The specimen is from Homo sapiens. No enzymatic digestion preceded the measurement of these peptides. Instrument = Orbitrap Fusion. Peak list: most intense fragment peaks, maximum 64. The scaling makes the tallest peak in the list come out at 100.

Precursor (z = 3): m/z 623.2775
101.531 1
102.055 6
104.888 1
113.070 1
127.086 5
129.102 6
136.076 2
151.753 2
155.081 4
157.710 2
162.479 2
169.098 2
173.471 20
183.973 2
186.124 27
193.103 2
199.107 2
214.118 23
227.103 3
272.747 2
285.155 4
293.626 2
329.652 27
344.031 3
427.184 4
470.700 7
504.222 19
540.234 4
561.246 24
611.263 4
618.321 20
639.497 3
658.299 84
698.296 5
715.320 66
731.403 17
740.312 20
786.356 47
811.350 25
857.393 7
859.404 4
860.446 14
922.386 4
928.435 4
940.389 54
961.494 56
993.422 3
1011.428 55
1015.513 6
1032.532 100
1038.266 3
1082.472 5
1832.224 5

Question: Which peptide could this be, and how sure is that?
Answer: SPEPEAEAEAAAGPGPCER
Match confidence: very high

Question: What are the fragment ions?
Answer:
y4	504.222
y5	561.246
y6	658.299
y6++	329.652
y7	715.320
y8	786.356
y9	857.393
y10	928.435
b5	540.234
b6	611.263
b7	740.312
b8	811.350
b9	940.389
b10	1011.428
b11	1082.472
y7-NH3	698.296
b9-H2O	922.386
b10-H2O	993.422
int GP-CO	127.086
int GP	155.081
int PE-CO	199.107
int AAA	214.118
int PE	227.103
int EPEA	427.184
imm. E	102.055

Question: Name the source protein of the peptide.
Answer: Sequestosome-1 (SQSTM1, Q13501), residues 28 to 46.

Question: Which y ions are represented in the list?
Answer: y4, y5, y6, y7, y8, y9 and y10.